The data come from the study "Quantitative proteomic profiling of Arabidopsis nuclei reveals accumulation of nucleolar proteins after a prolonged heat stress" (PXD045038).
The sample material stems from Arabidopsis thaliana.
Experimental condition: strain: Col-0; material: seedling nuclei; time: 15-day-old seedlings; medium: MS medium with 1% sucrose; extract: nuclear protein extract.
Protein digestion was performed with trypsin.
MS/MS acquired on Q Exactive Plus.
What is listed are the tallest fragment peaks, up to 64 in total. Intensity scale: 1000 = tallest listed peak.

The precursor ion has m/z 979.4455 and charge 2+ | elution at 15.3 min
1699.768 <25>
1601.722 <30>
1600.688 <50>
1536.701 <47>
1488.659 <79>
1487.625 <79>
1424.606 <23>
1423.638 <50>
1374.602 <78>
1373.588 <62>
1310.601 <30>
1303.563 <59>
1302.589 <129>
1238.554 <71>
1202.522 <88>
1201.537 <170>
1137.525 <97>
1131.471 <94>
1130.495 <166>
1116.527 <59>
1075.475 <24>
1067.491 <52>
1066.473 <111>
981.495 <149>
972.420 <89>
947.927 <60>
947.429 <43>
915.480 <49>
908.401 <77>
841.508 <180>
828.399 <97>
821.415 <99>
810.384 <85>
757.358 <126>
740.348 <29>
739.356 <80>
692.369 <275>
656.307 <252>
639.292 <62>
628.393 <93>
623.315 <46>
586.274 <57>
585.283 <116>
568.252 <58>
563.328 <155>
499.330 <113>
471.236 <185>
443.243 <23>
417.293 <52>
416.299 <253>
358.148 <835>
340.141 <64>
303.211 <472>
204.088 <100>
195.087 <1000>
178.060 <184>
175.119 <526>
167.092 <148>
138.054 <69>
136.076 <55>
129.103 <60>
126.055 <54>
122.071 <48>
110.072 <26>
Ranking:
#1 GHYLNATAGTC(+47.98)EEM(+15.99)IKR, 45%
#2 GHYLNATAGTC(+47.98)EEM(+15.99)LKR, 45%
I/L variants: identical fragment masses.
What each peak is (first sequence): 195.09 = b2+; 358.15 = b3+; 175.12 = y1+; 303.21 = y2+; 692.37 = y5+; 416.30 = y3+; 656.31 = b6+; 471.24 = b4+; 1201.54 = y10+; 1130.50 = y9+; 563.33 = y4+; 167.09 = a2+; 1302.59 = y11+; 757.36 = b7+; 585.28 = b5+; 821.42 = y6+; 1137.53 = y10-CH4SO+; 828.40 = b8+; 972.42 = y7+; 810.38 = b8-H2O+; 739.36 = b7-H2O+; 1487.63 = y13+; 1374.60 = y12+ isotope; 340.14 = b3-H2O+; 1373.59 = y12+; 639.29 = b6-NH3+; 568.25 = b5-NH3+; 136.08 = imm Y; 1423.64 = y13-CH4SO+; 740.35 = b7-NH3+; 110.07 = imm H; 443.24 = a4+